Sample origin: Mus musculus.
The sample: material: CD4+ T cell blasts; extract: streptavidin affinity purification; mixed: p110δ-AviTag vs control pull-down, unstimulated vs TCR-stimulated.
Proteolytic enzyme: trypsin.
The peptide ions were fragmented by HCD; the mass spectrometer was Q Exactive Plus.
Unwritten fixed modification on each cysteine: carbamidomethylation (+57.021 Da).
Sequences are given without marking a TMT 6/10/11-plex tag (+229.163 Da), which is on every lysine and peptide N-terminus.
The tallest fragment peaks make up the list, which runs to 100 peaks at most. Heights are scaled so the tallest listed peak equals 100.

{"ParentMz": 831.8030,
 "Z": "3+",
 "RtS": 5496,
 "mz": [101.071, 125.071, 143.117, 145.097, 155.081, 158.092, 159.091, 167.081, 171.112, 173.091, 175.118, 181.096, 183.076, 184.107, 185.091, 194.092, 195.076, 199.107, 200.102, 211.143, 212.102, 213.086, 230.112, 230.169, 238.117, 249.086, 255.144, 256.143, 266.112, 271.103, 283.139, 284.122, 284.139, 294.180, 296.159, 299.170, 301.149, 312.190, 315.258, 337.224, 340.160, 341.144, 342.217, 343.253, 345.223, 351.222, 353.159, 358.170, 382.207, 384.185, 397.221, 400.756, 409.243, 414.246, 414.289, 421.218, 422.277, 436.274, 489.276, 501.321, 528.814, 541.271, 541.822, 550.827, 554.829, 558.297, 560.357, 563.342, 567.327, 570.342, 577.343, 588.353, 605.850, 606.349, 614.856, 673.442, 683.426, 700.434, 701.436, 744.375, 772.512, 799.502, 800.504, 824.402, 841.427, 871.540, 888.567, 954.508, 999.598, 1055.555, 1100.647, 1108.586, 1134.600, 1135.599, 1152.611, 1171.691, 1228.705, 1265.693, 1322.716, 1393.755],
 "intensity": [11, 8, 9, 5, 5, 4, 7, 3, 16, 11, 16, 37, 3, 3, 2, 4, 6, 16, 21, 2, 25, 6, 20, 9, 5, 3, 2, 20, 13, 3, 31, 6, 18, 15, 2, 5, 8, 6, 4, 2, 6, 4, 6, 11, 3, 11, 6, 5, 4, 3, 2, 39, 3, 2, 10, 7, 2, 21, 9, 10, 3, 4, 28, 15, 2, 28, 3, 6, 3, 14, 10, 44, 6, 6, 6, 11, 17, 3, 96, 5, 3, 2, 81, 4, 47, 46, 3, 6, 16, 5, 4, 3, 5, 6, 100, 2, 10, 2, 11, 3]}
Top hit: IASSIVAQTAGIPTLPWS(-18.01)GSGLR [0.70]; else IASSIVAQTAGIPTLPWSGS(-18.01)GLR [0.20]
The doubt is over which residue is modified.
Protein match: Acetyl-CoA carboxylase 1 (Acaca, Q5SWU9) | Residues: 243-265 | Species: Mus musculus
Peak annotations for the leading candidate:
mz,ion
175.118,y1
345.223,y3
489.276,y5
558.297,y6
744.375,y7
841.427,y8
421.218,y8(2+)
954.508,y9
1055.555,y10
1152.611,y11
1265.693,y12
1322.716,y13
1393.755,y14
343.253,b1
414.289,b2
501.321,b3
588.353,b4
701.436,b5
800.504,b6
871.540,b7
999.598,b8
1100.647,b9
1171.691,b10
1228.705,b11
158.092,y1-NH3
414.246,y4-H2O
541.271,y6-NH3
824.402,y8-NH3
1134.600,y11-H2O
570.342,b4-H2O
683.426,b5-H2O
315.258,a1
560.357,a4
673.442,a5
772.512,a6
143.117,internal-VA-CO
145.097,internal-TA-CO
155.081,internal-TA-H2O
171.112,internal-VA
173.091,internal-TA
181.096,internal-PT-H2O
199.107,internal-PT
200.102,internal-AQ
211.143,internal-IP
212.102,internal-QT-H2O
230.112,internal-QT
256.143,internal-PW-CO
271.103,internal-S(-18.01)GSG
283.139,internal-AQT-H2O
284.139,internal-PW
294.180,internal-IPT-H2O
299.170,internal-VAQ
301.149,internal-AQT
312.190,internal-IPT
353.159,internal-PWS(-18.01)
358.170,internal-QTAG
397.221,internal-LPW
409.243,internal-PTLP
101.071,imm Q
159.091,imm W
230.169,tag ion
1135.599,y11-H2O+i